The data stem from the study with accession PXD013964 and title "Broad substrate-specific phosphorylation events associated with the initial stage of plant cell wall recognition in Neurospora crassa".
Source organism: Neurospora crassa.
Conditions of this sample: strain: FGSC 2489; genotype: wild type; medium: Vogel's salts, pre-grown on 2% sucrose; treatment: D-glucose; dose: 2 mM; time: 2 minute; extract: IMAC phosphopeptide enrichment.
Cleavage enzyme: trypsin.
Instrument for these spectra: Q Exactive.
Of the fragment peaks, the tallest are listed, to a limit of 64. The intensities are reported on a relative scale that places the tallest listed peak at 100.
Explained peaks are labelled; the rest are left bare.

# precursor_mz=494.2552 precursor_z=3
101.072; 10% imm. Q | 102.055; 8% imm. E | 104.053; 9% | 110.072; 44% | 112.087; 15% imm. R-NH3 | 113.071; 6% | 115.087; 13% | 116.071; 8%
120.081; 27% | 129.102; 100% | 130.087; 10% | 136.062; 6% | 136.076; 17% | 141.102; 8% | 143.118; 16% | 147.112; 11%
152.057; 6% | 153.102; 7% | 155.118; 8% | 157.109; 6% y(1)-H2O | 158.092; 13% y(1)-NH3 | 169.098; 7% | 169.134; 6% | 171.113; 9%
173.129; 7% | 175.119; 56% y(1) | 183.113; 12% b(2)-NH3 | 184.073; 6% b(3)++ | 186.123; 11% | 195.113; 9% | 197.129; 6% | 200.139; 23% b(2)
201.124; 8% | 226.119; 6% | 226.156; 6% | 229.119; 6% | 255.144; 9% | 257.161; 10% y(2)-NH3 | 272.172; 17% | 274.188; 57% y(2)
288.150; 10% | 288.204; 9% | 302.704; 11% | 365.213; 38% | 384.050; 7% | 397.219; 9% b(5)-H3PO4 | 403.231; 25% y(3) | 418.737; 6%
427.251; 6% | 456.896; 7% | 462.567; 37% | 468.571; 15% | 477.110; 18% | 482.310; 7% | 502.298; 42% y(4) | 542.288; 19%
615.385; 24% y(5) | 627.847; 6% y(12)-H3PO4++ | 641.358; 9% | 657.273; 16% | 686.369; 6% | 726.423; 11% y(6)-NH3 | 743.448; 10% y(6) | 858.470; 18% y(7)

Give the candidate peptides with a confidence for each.
KAS[+79.9663]AGKDQLVEVR
How sure: near certain, 99%

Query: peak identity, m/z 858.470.
The peak at m/z 858.470 is y(7): the last 7 residues (DQLVEVR), charge 1+.

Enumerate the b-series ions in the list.
b2 and b3.

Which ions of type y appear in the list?
y1, y2, y3, y4, y5, y6 and y7.